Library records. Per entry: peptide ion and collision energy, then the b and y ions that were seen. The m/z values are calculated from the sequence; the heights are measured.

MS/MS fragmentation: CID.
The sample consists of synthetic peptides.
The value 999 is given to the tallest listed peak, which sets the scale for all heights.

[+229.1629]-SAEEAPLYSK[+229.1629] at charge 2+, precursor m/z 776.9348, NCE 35
Mz=1236.667 ab=100 label=y9; Mz=1177.594 ab=70 label=b9; Mz=1165.630 ab=110 label=y8; Mz=1090.562 ab=130 label=b8; Mz=1036.588 ab=260 label=y7; Mz=927.498 ab=140 label=b7; Mz=907.545 ab=430 label=y6; Mz=836.508 ab=999 label=y5; Mz=814.414 ab=50 label=b6; Mz=739.455 ab=50 label=y4
Mz=717.362 ab=759 label=b5; Mz=646.325 ab=639 label=b4; Mz=626.371 ab=240 label=y3; Mz=618.837 ab=70 label=y9++; Mz=518.797 ab=30 label=y7++; Mz=517.282 ab=310 label=b3; Mz=463.308 ab=220 label=y2; Mz=388.239 ab=110 label=b2; Mz=376.276 ab=110 label=y1; Mz=317.202 ab=80 label=b1

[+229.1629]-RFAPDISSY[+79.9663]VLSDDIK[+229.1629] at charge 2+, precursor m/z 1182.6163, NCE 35
Mz=1988.957 ab=70 label=b15; Mz=1978.961 ab=40 label=y15; Mz=1875.873 ab=340 label=b14; Mz=1831.893 ab=40 label=y14; Mz=1760.856 ab=470 label=y13; Mz=1663.803 ab=100 label=y12; Mz=1645.819 ab=30 label=b12; Mz=1558.787 ab=80 label=b11; Mz=1548.776 ab=440 label=y11; Mz=1445.703 ab=70 label=b10
Mz=1435.692 ab=100 label=y10; Mz=1348.660 ab=60 label=y9; Mz=1346.634 ab=20 label=b9; Mz=1261.628 ab=20 label=y8; Mz=1103.605 ab=140 label=b8; Mz=1018.598 ab=100 label=y7; Mz=1016.573 ab=70 label=b7; Mz=994.982 ab=20 label=b15++; Mz=989.984 ab=20 label=y15++; Mz=938.440 ab=70 label=b14++
Mz=929.541 ab=150 label=b6; Mz=919.530 ab=80 label=y6; Mz=880.931 ab=10 label=y13++; Mz=832.405 ab=10 label=y12++; Mz=823.413 ab=10 label=b12++; Mz=816.457 ab=999 label=b5; Mz=806.446 ab=110 label=y5; Mz=779.897 ab=20 label=b11++; Mz=774.892 ab=10 label=y11++; Mz=719.414 ab=70 label=y4
Mz=718.350 ab=40 label=y10++; Mz=701.430 ab=30 label=b4; Mz=604.387 ab=519 label=y3; Mz=533.340 ab=30 label=b2; Mz=489.360 ab=490 label=y2; Mz=386.271 ab=50 label=b1; Mz=376.276 ab=120 label=y1

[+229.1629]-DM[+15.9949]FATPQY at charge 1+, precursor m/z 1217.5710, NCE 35
Mz=1036.497 ab=210 label=b7; Mz=873.381 ab=20 label=y7; Mz=811.386 ab=999 label=b5; Mz=710.338 ab=220 label=b4; Mz=639.301 ab=90 label=b3; Mz=492.233 ab=30 label=b2; Mz=407.193 ab=20 label=y3; Mz=345.197 ab=20 label=b1

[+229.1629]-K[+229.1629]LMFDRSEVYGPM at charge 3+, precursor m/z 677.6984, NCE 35
Mz=1444.660 ab=10 label=y12; Mz=1331.576 ab=20 label=y11; Mz=1200.535 ab=40 label=y10; Mz=1093.648 ab=50 label=b5; Mz=1053.467 ab=20 label=y9; Mz=941.518 ab=20 label=b12++; Mz=938.440 ab=320 label=y8; Mz=892.992 ab=999 label=b11++; Mz=864.481 ab=589 label=b10++; Mz=831.553 ab=10 label=b3
Mz=782.950 ab=200 label=b9++; Mz=782.339 ab=250 label=y7; Mz=733.416 ab=390 label=b8++; Mz=722.834 ab=10 label=y12++; Mz=700.512 ab=10 label=b2; Mz=668.894 ab=40 label=b7++; Mz=666.292 ab=30 label=y11++; Mz=625.378 ab=40 label=b6++; Mz=600.771 ab=20 label=y10++; Mz=587.428 ab=40 label=b1
Mz=566.264 ab=40 label=y5; Mz=547.328 ab=240 label=b5++; Mz=489.814 ab=130 label=b4++; Mz=467.196 ab=20 label=y4; Mz=416.280 ab=60 label=b3++; Mz=350.760 ab=40 label=b2++; Mz=304.133 ab=60 label=y3; Mz=294.218 ab=40 label=b1++; Mz=247.111 ab=140 label=y2

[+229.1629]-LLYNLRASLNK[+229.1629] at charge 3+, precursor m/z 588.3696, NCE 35
Mz=1144.700 ab=31 label=y8; Mz=846.529 ab=156 label=b5; Mz=761.472 ab=531 label=y5; Mz=733.445 ab=437 label=b4; Mz=710.927 ab=999 label=y10++; Mz=694.417 ab=437 label=b10++; Mz=690.435 ab=343 label=y4; Mz=654.385 ab=343 label=y9++; Mz=637.395 ab=94 label=b9++; Mz=619.402 ab=156 label=b3
Mz=603.403 ab=125 label=y3; Mz=580.853 ab=62 label=b8++; Mz=572.854 ab=125 label=y8++; Mz=537.337 ab=94 label=b7++; Mz=515.832 ab=125 label=y7++; Mz=501.819 ab=718 label=b6++; Mz=490.319 ab=468 label=y2; Mz=459.290 ab=31 label=y6++; Mz=456.338 ab=312 label=b2; Mz=376.276 ab=219 label=y1
Mz=343.254 ab=219 label=b1; Mz=188.642 ab=31 label=y1++

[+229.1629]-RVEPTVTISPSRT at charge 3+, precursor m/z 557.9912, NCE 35
Mz=1125.683 ab=20 label=b8; Mz=1058.584 ab=431 label=y10; Mz=1012.599 ab=137 label=b7; Mz=961.531 ab=20 label=y9; Mz=911.551 ab=118 label=b6; Mz=860.484 ab=137 label=y8; Mz=812.483 ab=137 label=b5; Mz=776.954 ab=78 label=b12++; Mz=761.415 ab=744 label=y7; Mz=698.904 ab=118 label=b11++
Mz=660.367 ab=607 label=y6; Mz=614.382 ab=78 label=b3; Mz=606.861 ab=725 label=b9++; Mz=563.345 ab=157 label=b8++; Mz=547.283 ab=940 label=y5; Mz=529.796 ab=59 label=y10++; Mz=506.803 ab=920 label=b7++; Mz=485.340 ab=411 label=b2; Mz=460.251 ab=588 label=y4; Mz=456.279 ab=470 label=b6++
Mz=406.745 ab=235 label=b5++; Mz=386.271 ab=20 label=b1; Mz=381.211 ab=20 label=y7++; Mz=363.199 ab=20 label=y3; Mz=356.221 ab=59 label=b4++; Mz=307.695 ab=999 label=b3++; Mz=274.145 ab=20 label=y5++; Mz=243.174 ab=39 label=b2++; Mz=230.629 ab=59 label=y4++; Mz=193.639 ab=78 label=b1++

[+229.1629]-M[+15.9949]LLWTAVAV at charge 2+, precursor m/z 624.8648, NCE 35
Mz=1060.606 ab=800 label=b7; Mz=961.538 ab=999 label=b6; Mz=890.501 ab=200 label=b5; Mz=789.453 ab=600 label=b4; Mz=603.374 ab=600 label=b3; Mz=460.277 ab=400 label=y5

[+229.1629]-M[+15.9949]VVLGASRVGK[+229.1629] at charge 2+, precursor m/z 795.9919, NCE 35
Mz=1215.708 ab=360 label=b10; Mz=1214.778 ab=519 label=y10; Mz=1158.687 ab=140 label=b9; Mz=1115.710 ab=649 label=y9; Mz=1059.618 ab=160 label=b8; Mz=1016.641 ab=809 label=y8; Mz=903.517 ab=999 label=b7; Mz=846.536 ab=180 label=y6; Mz=816.485 ab=110 label=b6; Mz=775.499 ab=909 label=y5
Mz=745.448 ab=190 label=b5; Mz=688.467 ab=609 label=y4; Mz=608.358 ab=210 label=b10++; Mz=579.847 ab=30 label=b9++; Mz=575.342 ab=480 label=b3; Mz=558.359 ab=80 label=y9++; Mz=532.366 ab=380 label=y3; Mz=530.313 ab=80 label=b8++; Mz=476.274 ab=190 label=b2; Mz=433.297 ab=280 label=y2
Mz=377.206 ab=250 label=b1; Mz=376.276 ab=310 label=y1

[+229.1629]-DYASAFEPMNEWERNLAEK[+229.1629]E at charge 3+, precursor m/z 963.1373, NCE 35
Mz=1874.927 ab=20 label=y13; Mz=1799.778 ab=30 label=b13; Mz=1646.834 ab=10 label=y11; Mz=1484.656 ab=60 label=b11; Mz=1403.748 ab=20 label=y9; Mz=1370.676 ab=40 label=b19++; Mz=1355.614 ab=30 label=b10; Mz=1272.107 ab=350 label=y19++; Mz=1241.571 ab=40 label=b9; Mz=1217.669 ab=10 label=y8
Mz=1192.047 ab=180 label=b18++; Mz=1190.576 ab=210 label=y18++; Mz=1155.057 ab=280 label=y17++; Mz=1127.526 ab=90 label=b17++; Mz=1111.541 ab=150 label=y16++; Mz=1110.531 ab=20 label=b8; Mz=1092.007 ab=70 label=b16++; Mz=1088.626 ab=30 label=y7; Mz=1076.023 ab=210 label=y15++; Mz=1035.465 ab=70 label=b15++
Mz=1013.478 ab=539 label=b7; Mz=1002.488 ab=40 label=y14++; Mz=978.443 ab=20 label=b14++; Mz=937.967 ab=999 label=y13++; Mz=932.525 ab=120 label=y6; Mz=889.441 ab=80 label=y12++; Mz=884.435 ab=210 label=b6; Mz=823.920 ab=40 label=y11++; Mz=818.482 ab=90 label=y5; Mz=766.899 ab=30 label=y10++
Mz=737.367 ab=180 label=b5; Mz=705.398 ab=140 label=y4; Mz=702.378 ab=190 label=y9++; Mz=666.330 ab=120 label=b4; Mz=634.361 ab=60 label=y3; Mz=609.338 ab=10 label=y8++; Mz=579.298 ab=130 label=b3; Mz=544.817 ab=140 label=y7++; Mz=508.260 ab=120 label=b2; Mz=505.318 ab=160 label=y2
Mz=345.197 ab=130 label=b1

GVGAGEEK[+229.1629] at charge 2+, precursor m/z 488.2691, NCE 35
Mz=819.441 ab=149 label=y6; Mz=762.419 ab=122 label=y5; Mz=691.382 ab=756 label=y4; Mz=634.361 ab=243 label=y3; Mz=600.262 ab=270 label=b7; Mz=505.318 ab=904 label=y2; Mz=471.220 ab=729 label=b6; Mz=459.758 ab=67 label=y7++; Mz=410.224 ab=756 label=y6++; Mz=381.713 ab=459 label=y5++
Mz=376.276 ab=999 label=y1; Mz=346.195 ab=108 label=y4++; Mz=342.177 ab=135 label=b5; Mz=285.156 ab=216 label=b4; Mz=214.119 ab=95 label=b3; Mz=157.097 ab=27 label=b2

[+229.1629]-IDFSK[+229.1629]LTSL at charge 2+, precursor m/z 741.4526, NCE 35
Mz=1162.724 ab=30 label=b6; Mz=1139.651 ab=519 label=y8; Mz=1049.640 ab=30 label=b5; Mz=1024.624 ab=939 label=y7; Mz=877.556 ab=200 label=y6; Mz=790.524 ab=100 label=y5; Mz=692.382 ab=120 label=b4; Mz=675.905 ab=619 label=b8++; Mz=632.389 ab=989 label=b7++; Mz=605.350 ab=180 label=b3
Mz=581.865 ab=699 label=b6++; Mz=525.323 ab=569 label=b5++; Mz=458.281 ab=999 label=b2; Mz=343.254 ab=260 label=b1

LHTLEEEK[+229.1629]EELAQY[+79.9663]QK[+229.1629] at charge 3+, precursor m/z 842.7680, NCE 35
Mz=1651.874 ab=20 label=b12; Mz=1580.837 ab=30 label=b11; Mz=1467.753 ab=20 label=b10; Mz=1338.710 ab=20 label=b9; Mz=1317.629 ab=10 label=y8; Mz=1209.668 ab=110 label=b8; Mz=1207.106 ab=20 label=y15++; Mz=1188.586 ab=110 label=y7; Mz=1138.577 ab=769 label=y14++; Mz=1088.053 ab=380 label=y13++
Mz=1076.014 ab=340 label=b15++; Mz=1059.544 ab=210 label=y6; Mz=1031.511 ab=260 label=y12++; Mz=1011.985 ab=250 label=b14++; Mz=966.990 ab=170 label=y11++; Mz=946.460 ab=529 label=y5; Mz=902.468 ab=200 label=y10++; Mz=890.470 ab=180 label=b13++; Mz=875.423 ab=50 label=y4; Mz=852.410 ab=100 label=b7
Mz=826.441 ab=739 label=b12++; Mz=790.922 ab=999 label=b11++; Mz=747.364 ab=460 label=y3; Mz=734.380 ab=629 label=b10++; Mz=723.367 ab=80 label=b6; Mz=669.859 ab=190 label=b9++; Mz=659.318 ab=150 label=y8++; Mz=605.337 ab=170 label=b8++; Mz=594.797 ab=20 label=y7++; Mz=594.325 ab=100 label=b5
Mz=530.276 ab=120 label=y6++; Mz=504.334 ab=210 label=y2; Mz=473.733 ab=160 label=y5++; Mz=465.282 ab=40 label=b4; Mz=438.215 ab=10 label=y4++; Mz=426.709 ab=10 label=b7++; Mz=376.276 ab=889 label=y1; Mz=374.186 ab=30 label=y3++; Mz=362.187 ab=10 label=b6++; Mz=352.198 ab=20 label=b3
Mz=252.671 ab=20 label=y2++; Mz=251.150 ab=50 label=b2